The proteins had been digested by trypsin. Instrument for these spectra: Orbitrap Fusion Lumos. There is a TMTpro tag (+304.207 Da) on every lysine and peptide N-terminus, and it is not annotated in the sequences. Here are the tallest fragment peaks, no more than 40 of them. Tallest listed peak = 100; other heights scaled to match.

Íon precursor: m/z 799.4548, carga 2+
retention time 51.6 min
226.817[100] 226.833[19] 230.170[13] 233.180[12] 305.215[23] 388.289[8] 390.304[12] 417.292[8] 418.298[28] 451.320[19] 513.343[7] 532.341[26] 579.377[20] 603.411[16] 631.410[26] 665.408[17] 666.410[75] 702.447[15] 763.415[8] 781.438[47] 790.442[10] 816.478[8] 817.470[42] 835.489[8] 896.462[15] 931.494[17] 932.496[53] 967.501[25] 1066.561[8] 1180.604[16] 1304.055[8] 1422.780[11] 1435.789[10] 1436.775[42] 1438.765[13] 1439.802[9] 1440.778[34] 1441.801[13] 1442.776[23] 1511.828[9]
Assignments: y1 at 451.320, y3 at 579.377, y4 at 666.410, y5 at 781.438, y6 at 896.462, y7 at 967.501, y8 at 1066.561, y9 at 1180.604, b1 at 418.298, b2 at 532.341, b3 at 631.410, b4 at 702.447, b5 at 817.470, b6 at 932.496, a1 at 390.304, a3 at 603.411, prec-H2O^2 at 790.442, intact tag at 305.215
Suggested sequence: LNVADN[+0.9840]SGAK
Assignment confidence: firm
Runners-up: none close
PTMs: deamidation on N6
Calculated mass: 1596.8968 Da
Precursor mass error: -1.1 ppm
Intensity explained: 55%
Backbone bonds with an ion: 8 of 9
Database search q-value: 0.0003
Taxon: Bdellovibrio bacteriovorus
Measured neutral mass: 1596.895 Da